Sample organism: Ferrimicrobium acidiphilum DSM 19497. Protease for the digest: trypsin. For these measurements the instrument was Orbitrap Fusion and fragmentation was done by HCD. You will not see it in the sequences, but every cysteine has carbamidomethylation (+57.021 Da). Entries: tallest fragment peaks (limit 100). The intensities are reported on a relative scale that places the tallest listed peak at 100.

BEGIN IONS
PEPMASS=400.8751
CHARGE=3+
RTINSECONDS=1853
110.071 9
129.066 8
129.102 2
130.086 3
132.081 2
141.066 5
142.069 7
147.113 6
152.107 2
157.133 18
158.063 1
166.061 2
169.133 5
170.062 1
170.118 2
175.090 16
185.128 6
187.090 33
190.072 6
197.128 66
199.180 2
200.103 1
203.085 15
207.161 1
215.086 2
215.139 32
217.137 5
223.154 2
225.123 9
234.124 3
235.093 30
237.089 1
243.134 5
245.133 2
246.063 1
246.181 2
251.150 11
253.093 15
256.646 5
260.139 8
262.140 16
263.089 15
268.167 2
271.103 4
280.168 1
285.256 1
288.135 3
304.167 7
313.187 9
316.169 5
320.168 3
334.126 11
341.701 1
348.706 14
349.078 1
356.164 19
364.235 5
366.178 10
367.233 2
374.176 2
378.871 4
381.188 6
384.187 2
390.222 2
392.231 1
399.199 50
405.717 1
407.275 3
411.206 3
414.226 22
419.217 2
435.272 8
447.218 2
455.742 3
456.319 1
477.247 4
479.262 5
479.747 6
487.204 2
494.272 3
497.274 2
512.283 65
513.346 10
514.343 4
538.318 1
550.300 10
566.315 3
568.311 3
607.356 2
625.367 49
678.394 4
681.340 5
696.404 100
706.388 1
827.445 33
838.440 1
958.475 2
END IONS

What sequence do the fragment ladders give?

Neutral mass 1199.603 Da (precursor m/z 400.8751, 3+).

Take water plus a proton (19.018) as the start and read the y series from the C-terminus:
y1 147.113: +128.095 = K
y2 262.140: +115.027 = D
y3 399.199: +137.059 = H
y4 512.283: +113.084 = L/I
y5 625.367: +113.084 = L/I
y6 696.404: +71.037 = A
y7 827.445: +131.041 = M
Beyond the last y ion, up to the whole peptide (MH+): 373.17 = a gap, left open

b-ion series, N-terminus onward, starting at 1.007 (a proton):
b2 243.134: +242.127 = maybe E + L/I, or K + N; order not shown
b3 374.176: +131.042 = M

These steps get as far as {242.127}MMALLHDK, leaving the gaps open. L is written for L/I.

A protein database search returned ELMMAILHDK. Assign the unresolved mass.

Gap 242.127 -> EL (242.127)
Its calculated mass is 1199.604 Da, and the precursor gives 1199.603.

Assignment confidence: almost certain, 99%
Labelled peaks: 110.071: Imm-H, 129.102: y1-18, 130.086: y1-17, 147.113: y1, 157.133: AI-28 internal, 175.090: MA-28 internal, 185.128: AI internal, 200.103: y3^2+, 203.085: MA internal, 215.139: a2, 217.137: LM-28 internal, 223.154: LH-28 internal, 225.123: b2-18, 235.093: MM-28 internal, 243.134: b2, 245.133: LM internal, 251.150: LH internal, 253.093: HD internal, 256.646: y4^2+, 262.140: y2, 263.089: MM internal, 313.187: y5^2+, 316.169: MAI internal, 320.168: y8^3+, 334.126: MMA internal, 348.706: y6^2+, 356.164: b3-18, 364.235: ILH internal, 366.178: LHD internal, 374.176: b3, 381.188: y3-18, 399.199: y3, 405.717: y7-17^2+, 414.226: y7^2+, 435.272: AILH internal, 479.262: ILHD internal, 479.747: y8^2+, 487.204: b4-18, 494.272: y4-18, 512.283: y4, 607.356: y5-18, 625.367: y5, 678.394: y6-18, 696.404: y6, 827.445: y7